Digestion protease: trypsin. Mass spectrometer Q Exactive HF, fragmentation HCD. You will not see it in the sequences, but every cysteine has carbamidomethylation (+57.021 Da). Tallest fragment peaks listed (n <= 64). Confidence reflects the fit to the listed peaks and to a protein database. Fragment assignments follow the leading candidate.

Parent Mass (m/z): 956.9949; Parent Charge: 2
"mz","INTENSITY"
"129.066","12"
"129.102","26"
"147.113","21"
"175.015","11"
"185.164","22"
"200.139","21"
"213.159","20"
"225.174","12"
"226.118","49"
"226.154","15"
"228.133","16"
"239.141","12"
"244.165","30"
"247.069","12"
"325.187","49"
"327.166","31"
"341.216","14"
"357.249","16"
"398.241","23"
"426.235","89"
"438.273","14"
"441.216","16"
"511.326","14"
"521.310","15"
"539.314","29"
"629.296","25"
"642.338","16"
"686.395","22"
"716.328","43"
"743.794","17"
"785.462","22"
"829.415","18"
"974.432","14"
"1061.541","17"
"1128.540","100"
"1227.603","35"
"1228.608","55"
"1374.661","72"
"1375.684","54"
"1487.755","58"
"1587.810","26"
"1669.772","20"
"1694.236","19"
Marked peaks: 1128.54 (y10) | 426.24 (b4) | 1374.66 (y12) | 1487.76 (y13) | 325.19 (int(PQV)) | 226.12 (int(PQ)) | 716.33 (y6) | 1227.60 (y11) | 327.17 (b3) | 539.31 (b5) | 129.10 (y1-H2O) | 629.30 (y5) | 398.24 (a4) | 686.40 (b6) | 185.16 (int(VL-CO)) | 785.46 (b7) | 200.14 (int(QV-CO)) | 147.11 (y1) | 213.16 (int(VL)) | 829.42 (y7) | 441.22 (y3) | 228.13 (int(QV)) | 521.31 (b5-H2O) | 438.27 (int(PQVL)) | 511.33 (a5) | 341.22 (int(QVL))
Candidate peptides:
#1 TPQVLFVGQNISSTYMK (confidence 99%)
Modifications: none; Formula: C86H137N21O26S; Precursor error: -0.6 ppm; Precursor neutral mass: 1911.975 Da